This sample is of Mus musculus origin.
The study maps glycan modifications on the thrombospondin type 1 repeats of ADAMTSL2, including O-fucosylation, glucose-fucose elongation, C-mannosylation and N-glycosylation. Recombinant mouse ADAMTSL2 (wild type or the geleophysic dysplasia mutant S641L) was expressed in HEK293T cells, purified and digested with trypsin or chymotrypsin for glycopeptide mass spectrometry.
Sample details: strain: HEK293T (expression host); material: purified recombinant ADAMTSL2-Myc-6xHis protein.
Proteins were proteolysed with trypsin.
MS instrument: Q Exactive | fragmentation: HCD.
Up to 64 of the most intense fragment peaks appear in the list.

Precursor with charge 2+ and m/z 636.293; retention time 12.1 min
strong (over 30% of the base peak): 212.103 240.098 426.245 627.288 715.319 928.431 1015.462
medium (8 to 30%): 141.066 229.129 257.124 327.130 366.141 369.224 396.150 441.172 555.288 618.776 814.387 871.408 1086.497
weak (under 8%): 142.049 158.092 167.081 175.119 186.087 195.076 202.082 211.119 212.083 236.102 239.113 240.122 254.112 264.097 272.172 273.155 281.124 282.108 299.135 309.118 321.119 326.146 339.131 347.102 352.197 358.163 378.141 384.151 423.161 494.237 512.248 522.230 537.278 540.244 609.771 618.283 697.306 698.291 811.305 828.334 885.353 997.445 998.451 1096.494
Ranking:
  [Carbamidomethyl]-QASGGVC[Carbamidomethyl]EGPPR	0.65
  other	0.35
Peak annotations:
175.12	y1
272.17	y2
369.22	y3
426.25	y4
555.29	y5
715.32	y6
358.16	y6^2+
814.39	y7
871.41	y8
928.43	y9
1015.46	y10
1086.50	y11
186.09	b1
257.12	b2
352.20	y3-NH3
537.28	y5-H2O
697.31	y6-H2O
698.29	y6-NH3
997.45	y10-H2O
239.11	b2-H2O
240.10	b2-NH3
326.15	b3-H2O
327.13	b3-NH3
384.15	b4-NH3
441.17	b5-NH3
540.24	b6-NH3
828.33	b8-H2O
885.35	b9-H2O
158.09	a1
229.13	a2
627.29	precursor-H2O^2+
202.08	int. SGG
347.10	int. C[Carbamidomethyl]EG
998.45	y10-H2O iso1